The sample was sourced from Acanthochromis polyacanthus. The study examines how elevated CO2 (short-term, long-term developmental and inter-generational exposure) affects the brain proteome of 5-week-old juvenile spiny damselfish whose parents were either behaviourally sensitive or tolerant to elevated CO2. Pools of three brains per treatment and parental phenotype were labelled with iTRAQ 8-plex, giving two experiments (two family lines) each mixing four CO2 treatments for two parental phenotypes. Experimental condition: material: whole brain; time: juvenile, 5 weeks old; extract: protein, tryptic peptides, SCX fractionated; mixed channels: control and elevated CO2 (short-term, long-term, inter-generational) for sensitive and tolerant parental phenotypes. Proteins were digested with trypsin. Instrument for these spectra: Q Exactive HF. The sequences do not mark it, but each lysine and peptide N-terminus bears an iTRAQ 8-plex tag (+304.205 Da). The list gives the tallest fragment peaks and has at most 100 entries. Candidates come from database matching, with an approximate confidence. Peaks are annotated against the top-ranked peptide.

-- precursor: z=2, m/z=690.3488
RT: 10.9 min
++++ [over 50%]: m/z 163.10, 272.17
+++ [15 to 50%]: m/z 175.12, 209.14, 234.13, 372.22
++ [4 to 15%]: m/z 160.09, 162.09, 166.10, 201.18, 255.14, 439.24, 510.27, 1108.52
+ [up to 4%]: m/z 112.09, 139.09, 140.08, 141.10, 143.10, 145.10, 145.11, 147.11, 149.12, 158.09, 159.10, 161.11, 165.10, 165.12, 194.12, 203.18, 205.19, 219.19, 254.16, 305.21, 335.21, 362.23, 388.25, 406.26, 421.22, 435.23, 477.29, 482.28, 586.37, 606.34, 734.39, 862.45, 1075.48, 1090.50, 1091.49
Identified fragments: y1 +R = 175.12, y2 +P = 272.17, b1 +T = 406.26, b2 +A = 477.29, b3 +E = 606.34, b4 +Q = 734.39, b5 +Q = 862.45, b7 +MD = 1108.52, y1-NH3 = 158.09, y2-H2O = 254.16, y2-NH3 = 255.14, b7-H2O = 1090.50, b7-NH3 = 1091.49, Imm-R-NH3 = 112.09, tag ion = 305.21
Proposed peptides:
1. TAEQQMDPR	99%
PTMs: only the fixed ones | Formula: C49[13C]7H94N17[15N]O20S | Error: +0.9 ppm | Matched intensity: 33% | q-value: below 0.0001 | Organism: Acanthochromis polyacanthus | Neutral mass: 1378.683 Da